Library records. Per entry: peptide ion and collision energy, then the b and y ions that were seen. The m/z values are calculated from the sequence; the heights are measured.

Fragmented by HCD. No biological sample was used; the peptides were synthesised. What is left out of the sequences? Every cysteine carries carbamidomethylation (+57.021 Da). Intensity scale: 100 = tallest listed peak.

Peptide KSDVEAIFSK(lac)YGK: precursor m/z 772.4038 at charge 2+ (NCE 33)
(147.113, 31) "y1"
(204.134, 64) "y2"
(216.134, 16) "b2"
(331.161, 36) "b3"
(367.198, 92) "y3"
(401.211, 3) "y6^2"
(430.230, 18) "b4"
(559.272, 24) "b5"
(567.314, 34) "y4"
(630.309, 27) "b6"
(654.346, 64) "y5"
(708.356, 9) "y12^2"
(743.393, 40) "b7"
(801.414, 100) "y6"
(890.462, 18) "b8"
(914.498, 52) "y7"
(977.494, 20) "b9"
(985.535, 78) "y8"
(1114.578, 73) "y9"
(1177.610, 23) "b10"
(1213.646, 28) "y10"
(1328.673, 33) "y11"
(1340.673, 9) "b11"
(1397.695, 7) "b12"
(1415.705, 72) "y12"

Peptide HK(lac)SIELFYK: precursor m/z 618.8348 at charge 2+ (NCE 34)
(147.113, 90) "y1"
(310.176, 91) "y2"
(334.174, 6) "b5^2"
(338.182, 100) "b2"
(425.214, 11) "b3"
(457.245, 39) "y3"
(538.298, 17) "b4"
(570.329, 27) "y4"
(667.341, 71) "b5"
(699.371, 9) "y5"
(780.425, 91) "b6"
(812.455, 9) "y6"
(899.487, 84) "y7"
(927.493, 64) "b7"
(1090.557, 9) "b8"
(1099.603, 40) "y8"

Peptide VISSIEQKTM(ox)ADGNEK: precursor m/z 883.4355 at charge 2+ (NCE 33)
(147.113, 20) "y1"
(213.160, 97) "b2"
(276.155, 11) "y2"
(300.192, 23) "b3"
(387.224, 22) "b4"
(390.198, 14) "y3"
(447.220, 100) "y4"
(562.247, 55) "y5"
(633.284, 42) "y6"
(757.409, 6) "b7"

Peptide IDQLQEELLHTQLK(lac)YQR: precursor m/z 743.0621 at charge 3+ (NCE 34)
(175.119, 28) "y1"
(229.118, 37) "b2"
(303.178, 8) "y2"
(357.177, 71) "b3"
(466.241, 16) "y3"
(470.261, 6) "b4"
(573.307, 31) "y8^2"
(629.849, 12) "y9^2"
(666.357, 21) "y4"
(686.391, 12) "y10^2"
(750.912, 14) "y11^2"
(779.441, 25) "y5"
(815.433, 27) "y12^2"
(879.463, 29) "y13^2"
(907.500, 37) "y6"
(936.005, 28) "y14^2"
(1000.034, 8) "y15^2"
(1008.547, 94) "y7"
(1057.547, 25) "y16^2"
(1145.606, 100) "y8"
(1258.690, 44) "y9"
(1371.774, 14) "y10"
(1500.817, 8) "y11"
(1629.859, 9) "y12"

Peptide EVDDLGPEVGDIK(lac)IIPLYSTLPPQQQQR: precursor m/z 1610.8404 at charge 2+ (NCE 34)
(175.119, 3) "y1"
(229.118, 2) "b2"
(303.178, 1) "y2"
(344.145, 2) "b3"
(431.236, 3) "y3"
(459.172, 2) "b4"
(559.295, 3) "y4"
(572.256, 4) "b5"
(629.278, 4) "b6"
(726.330, 3) "b7"
(784.406, 8) "y6"
(855.373, 3) "b8"
(881.459, 100) "y7"
(954.441, 5) "b9"
(994.543, 6) "y8"
(1011.463, 2) "b10"
(1095.591, 5) "y9"
(1182.623, 9) "y10"
(1239.574, 2) "b12"
(1345.686, 6) "y11"
(1439.690, 2) "b13"
(1555.823, 54) "y13"
(1668.907, 13) "y14"
(1781.991, 5) "y15"
(1982.107, 4) "y16"

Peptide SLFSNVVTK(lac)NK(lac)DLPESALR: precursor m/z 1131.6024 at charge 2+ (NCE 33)
(175.119, 30) "y1"
(201.123, 24) "b2"
(288.203, 11) "y2"
(348.192, 15) "b3"
(359.240, 7) "y3"
(435.224, 4) "b4"
(446.272, 23) "y4"
(549.267, 5) "b5"
(575.315, 5) "y5"
(648.335, 19) "b6"
(672.367, 100) "y6"
(747.404, 5) "b7"
(785.452, 47) "y7"
(848.451, 4) "b8"
(900.479, 24) "y8"
(1100.595, 17) "y9"
(1214.638, 43) "y10"
(1414.754, 14) "y11"
(1515.801, 42) "y12"
(1614.870, 29) "y13"
(1713.938, 4) "y14"

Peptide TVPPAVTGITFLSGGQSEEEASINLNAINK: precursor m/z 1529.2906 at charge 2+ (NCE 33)
(147.113, 14) "y1"
(201.123, 29) "b2"
(261.156, 76) "y2"
(298.176, 9) "b3"
(374.240, 30) "y3"
(445.277, 47) "y4"
(466.266, 75) "b5"
(559.320, 67) "y5"
(565.334, 11) "b6"
(672.404, 42) "y6"
(786.447, 100) "y7"
(836.488, 17) "b9"
(899.531, 28) "y8"
(986.563, 44) "y9"
(1057.600, 37) "y10"
(1084.604, 25) "b11"
(1186.643, 13) "y11"
(1315.685, 12) "y12"
(1429.233, 23) "y28^2"
(1531.760, 13) "y14"
(1773.861, 16) "y17"
(1860.893, 16) "y18"